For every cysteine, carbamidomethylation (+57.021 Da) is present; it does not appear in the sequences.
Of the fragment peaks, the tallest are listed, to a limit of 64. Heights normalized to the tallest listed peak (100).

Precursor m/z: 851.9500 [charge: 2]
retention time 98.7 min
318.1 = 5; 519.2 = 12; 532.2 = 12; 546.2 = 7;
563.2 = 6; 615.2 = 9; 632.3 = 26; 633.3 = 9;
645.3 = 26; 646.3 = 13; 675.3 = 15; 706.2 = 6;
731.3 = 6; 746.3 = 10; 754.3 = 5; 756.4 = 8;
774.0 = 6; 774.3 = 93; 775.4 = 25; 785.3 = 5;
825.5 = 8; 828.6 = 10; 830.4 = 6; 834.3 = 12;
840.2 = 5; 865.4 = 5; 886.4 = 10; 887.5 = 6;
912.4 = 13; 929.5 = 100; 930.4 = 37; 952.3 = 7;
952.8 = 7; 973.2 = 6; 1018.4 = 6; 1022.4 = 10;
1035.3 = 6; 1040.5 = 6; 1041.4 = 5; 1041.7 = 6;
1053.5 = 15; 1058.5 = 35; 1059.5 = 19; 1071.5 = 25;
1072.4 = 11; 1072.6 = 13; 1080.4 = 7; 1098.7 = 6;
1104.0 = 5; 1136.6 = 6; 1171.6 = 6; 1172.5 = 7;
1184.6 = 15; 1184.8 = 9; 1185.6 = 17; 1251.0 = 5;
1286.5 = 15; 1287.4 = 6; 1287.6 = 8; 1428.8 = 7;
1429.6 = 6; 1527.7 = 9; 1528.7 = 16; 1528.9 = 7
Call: CLEENLGIDKRVTR
Certainty: likely
Neutral mass: 1701.885 Da
Annotated peaks: 532.2 = b_4, 731.3 = a_6, 774.3 = y_6, 775.4 = y_6 isotope, 912.4 = b_8-NH3, 929.5 = b_8, 930.4 = b_8 isotope, 1171.6 = y_10, 1172.5 = b_10, 1528.7 = b_13

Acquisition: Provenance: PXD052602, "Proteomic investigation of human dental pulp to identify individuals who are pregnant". The sample was obtained from Homo sapiens. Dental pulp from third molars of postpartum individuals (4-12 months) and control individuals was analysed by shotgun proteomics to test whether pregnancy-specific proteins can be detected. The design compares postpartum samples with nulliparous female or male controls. Proteolysis: trypsin. MS instrument: LTQ Orbitrap Elite | fragmentation: CID. Low-resolution MS/MS; allow 0.5 m/z on fragment masses.